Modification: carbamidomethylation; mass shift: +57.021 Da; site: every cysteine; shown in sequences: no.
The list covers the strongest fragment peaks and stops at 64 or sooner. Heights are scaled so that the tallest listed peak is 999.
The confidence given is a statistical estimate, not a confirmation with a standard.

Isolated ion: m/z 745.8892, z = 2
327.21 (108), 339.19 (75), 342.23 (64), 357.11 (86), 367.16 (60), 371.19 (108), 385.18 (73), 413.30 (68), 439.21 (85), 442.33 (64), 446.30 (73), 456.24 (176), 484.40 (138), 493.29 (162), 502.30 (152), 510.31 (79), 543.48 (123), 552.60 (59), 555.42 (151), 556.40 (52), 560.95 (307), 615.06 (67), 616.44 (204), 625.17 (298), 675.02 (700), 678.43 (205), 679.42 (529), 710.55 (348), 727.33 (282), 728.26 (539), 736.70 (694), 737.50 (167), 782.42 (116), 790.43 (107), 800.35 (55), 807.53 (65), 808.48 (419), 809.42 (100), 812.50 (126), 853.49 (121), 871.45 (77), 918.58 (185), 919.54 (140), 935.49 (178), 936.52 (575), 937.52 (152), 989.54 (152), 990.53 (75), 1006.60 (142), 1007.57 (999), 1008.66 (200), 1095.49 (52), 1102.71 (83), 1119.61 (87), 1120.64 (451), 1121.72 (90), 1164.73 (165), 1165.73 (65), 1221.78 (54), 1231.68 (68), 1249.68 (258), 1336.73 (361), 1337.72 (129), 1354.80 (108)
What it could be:
  AAVELAQEWR[Label:13C(6)15N(4)]GDK[Label:13C(6)15N(2)] (99%)
Modified residues: a heavy SILAC label on R10 and a heavy SILAC label on K13
Formula: C52[13C]12H101N13[15N]6O21
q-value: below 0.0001
Precursor neutral mass: 1489.764 Da
Order not shown by the fragments: none
Fragment annotation:
327.21 108 y3
339.19 75 none
342.23 64 none
357.11 86 none
367.16 60 none
371.19 108 b4
385.18 73 none
413.30 68 none
439.21 85 none
442.33 64 none
446.30 73 none
456.24 176 a5
484.40 138 b5
493.29 162 y4
502.30 152 none
510.31 79 none
543.48 123 none
552.60 59 none
555.42 151 b6
556.40 52 b6 iso1
560.95 307 y9(2+)
615.06 67 none
616.44 204 none
625.17 298 none
675.02 700 y11(2+)
678.43 205 none
679.42 529 y5
710.55 348 y12(2+)
727.33 282 none
728.26 539 none
736.70 694 precursor-18(2+)
737.50 167 none
782.42 116 none
790.43 107 y6-18
800.35 55 none
807.53 65 none
808.48 419 y6
809.42 100 y6 iso1
812.50 126 b8
853.49 121 none
871.45 77 none
918.58 185 y7-18
919.54 140 none
935.49 178 none
936.52 575 y7
937.52 152 y7 iso1
989.54 152 y8-18
990.53 75 none
1006.60 142 none
1007.57 999 y8
1008.66 200 y8 iso1
1095.49 52 none
1102.71 83 y9-18
1119.61 87 none
1120.64 451 y9
1121.72 90 y9 iso1
1164.73 165 b10
1165.73 65 b10 iso1
1221.78 54 b11
1231.68 68 y10-18
1249.68 258 y10
1336.73 361 b12
1337.72 129 b12 iso1
1354.80 108 none

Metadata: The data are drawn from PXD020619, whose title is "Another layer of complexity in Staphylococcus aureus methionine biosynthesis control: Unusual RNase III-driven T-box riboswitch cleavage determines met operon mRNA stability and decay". Taxonomy: Staphylococcus aureus subsp. aureus str. Newman. The sample: strain: Newman; material: cells; medium: chemically defined medium without methionine; treatment: methionine addition after methionine deprivation; dose: 10 mM methionine. Peptides were generated by digestion with trypsin. The fragment scans are low resolution (about ±0.5 m/z).